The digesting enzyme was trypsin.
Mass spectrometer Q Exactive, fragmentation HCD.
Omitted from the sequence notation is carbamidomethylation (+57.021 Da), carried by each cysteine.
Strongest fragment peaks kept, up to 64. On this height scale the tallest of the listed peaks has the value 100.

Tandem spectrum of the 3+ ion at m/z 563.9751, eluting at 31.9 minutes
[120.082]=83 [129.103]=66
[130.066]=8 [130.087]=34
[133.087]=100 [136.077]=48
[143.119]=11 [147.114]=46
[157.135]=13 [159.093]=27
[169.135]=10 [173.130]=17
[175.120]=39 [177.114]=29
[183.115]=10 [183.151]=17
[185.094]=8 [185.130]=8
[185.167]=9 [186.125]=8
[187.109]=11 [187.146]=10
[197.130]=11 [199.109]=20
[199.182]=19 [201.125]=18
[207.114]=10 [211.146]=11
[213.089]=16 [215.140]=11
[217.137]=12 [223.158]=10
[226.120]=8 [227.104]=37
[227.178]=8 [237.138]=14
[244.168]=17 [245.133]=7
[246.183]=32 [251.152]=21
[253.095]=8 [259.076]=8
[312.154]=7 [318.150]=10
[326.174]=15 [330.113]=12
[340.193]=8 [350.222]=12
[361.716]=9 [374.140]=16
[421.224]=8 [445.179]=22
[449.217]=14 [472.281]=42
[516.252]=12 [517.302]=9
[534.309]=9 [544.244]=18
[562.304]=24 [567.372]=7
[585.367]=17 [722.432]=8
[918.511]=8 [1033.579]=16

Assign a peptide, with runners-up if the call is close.
IPEM[Oxidation]AVPDVHLPEVK
Confidence in the match: confident

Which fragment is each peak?
129.103 [y1-H2O]; 147.114 [y1]; 472.281 [y4]; 130.087 [y1-NH3]; 246.183 [y2]; 562.304 [internal-PDVHL]; 445.179 [internal-PEM[Oxidation]A]; 585.367 [y5]; 183.151 [a2]; 374.140 [internal-PEM[Oxidation]]; 1033.579 [y9]; 326.174 [internal-PEV]; 449.217 [internal-PDVH]; 350.222 [internal-VHL]; 211.146 [b2]; 318.150 [internal-M[Oxidation]AV]; 361.716 [y6 2+]; 918.511 [y8-H2O]; 340.193 [b3]; 722.432 [y6]

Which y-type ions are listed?
y1, y2, y4, y5, y6 and y9.

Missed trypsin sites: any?
None present.

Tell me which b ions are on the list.
b2 and b3.

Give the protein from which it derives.
Periaxin (Prx, Q63425, Rattus norvegicus), residues 482 to 496.